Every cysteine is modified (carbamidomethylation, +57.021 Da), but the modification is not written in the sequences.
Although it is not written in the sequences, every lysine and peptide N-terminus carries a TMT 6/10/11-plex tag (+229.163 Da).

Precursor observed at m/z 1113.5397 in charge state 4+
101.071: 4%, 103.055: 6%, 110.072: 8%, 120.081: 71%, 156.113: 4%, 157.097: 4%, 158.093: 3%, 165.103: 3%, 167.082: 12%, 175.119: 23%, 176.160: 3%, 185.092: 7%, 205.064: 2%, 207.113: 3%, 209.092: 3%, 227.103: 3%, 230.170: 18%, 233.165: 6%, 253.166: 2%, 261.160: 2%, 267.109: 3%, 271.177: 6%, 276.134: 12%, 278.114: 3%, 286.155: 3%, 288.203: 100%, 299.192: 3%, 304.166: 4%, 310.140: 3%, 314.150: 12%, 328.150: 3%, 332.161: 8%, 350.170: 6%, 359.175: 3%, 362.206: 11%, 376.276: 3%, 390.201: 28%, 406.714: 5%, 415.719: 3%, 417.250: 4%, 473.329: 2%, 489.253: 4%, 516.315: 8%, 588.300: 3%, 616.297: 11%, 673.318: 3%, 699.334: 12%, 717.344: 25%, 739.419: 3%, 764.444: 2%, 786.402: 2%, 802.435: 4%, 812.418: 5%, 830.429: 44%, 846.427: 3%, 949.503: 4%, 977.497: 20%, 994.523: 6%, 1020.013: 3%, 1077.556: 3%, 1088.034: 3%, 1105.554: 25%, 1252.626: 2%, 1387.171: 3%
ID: CPETLFQPSFIGM(ox)ESAGIHETTYNSIM(ox)KCDIDIR
Confidence in the match: 90%
Runners-up: none close
Mods: oxidation on M13 and oxidation on M27
Chemical formula: C187[13C]8H306N46[15N]2O62S4
Calculated mass: 4450.1359 Da
Mass error: -1.4 ppm
Share of listed intensity explained: 85%
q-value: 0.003
Neutral mass: 4450.130 Da
Peak assignments: 175.119 is y1, 288.203 is y2, 516.315 is y4, 390.201 is b1, 616.297 is b3, 717.344 is b4, 830.429 is b5, 977.497 is b6, 1105.554 is b7, 158.093 is y1-NH3, 271.177 is y2-NH3, 699.334 is b4-H2O, 812.418 is b5-H2O, 362.206 is a1, 588.300 is a3, 802.435 is a5, 949.503 is a6, 1077.556 is a7, 157.097 is internal PS-CO, 167.082 is internal PS-H2O, 185.092 is internal PS, 205.064 is internal GM(ox), 209.092 is internal PE-H2O, 227.103 is internal PE, 233.165 is internal LF-CO, 261.160 is internal LF, 267.109 is internal HE, 276.134 is internal FQ, 278.114 is internal YN, 310.140 is internal PET-H2O, 314.150 is internal PSF-H2O, 328.150 is internal PET, 332.161 is internal PSF, 101.071 is Q immonium, 110.072 is H immonium, 120.081 is F immonium, 230.170 is intact tag

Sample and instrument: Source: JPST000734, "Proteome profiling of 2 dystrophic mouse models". Derived from Mus musculus. Experimental condition: strain: C57BL/6 background; material: tibialis anterior muscle; health: mixed: healthy and Duchenne muscular dystrophy models; time: 80 weeks of age; multiplexed genotypes: wild type, mdx, mdx52 (3 mice each); fraction: IEF fraction 47. Protease: trypsin. Tandem mass spectra were obtained on Q Exactive by means of HCD fragmentation.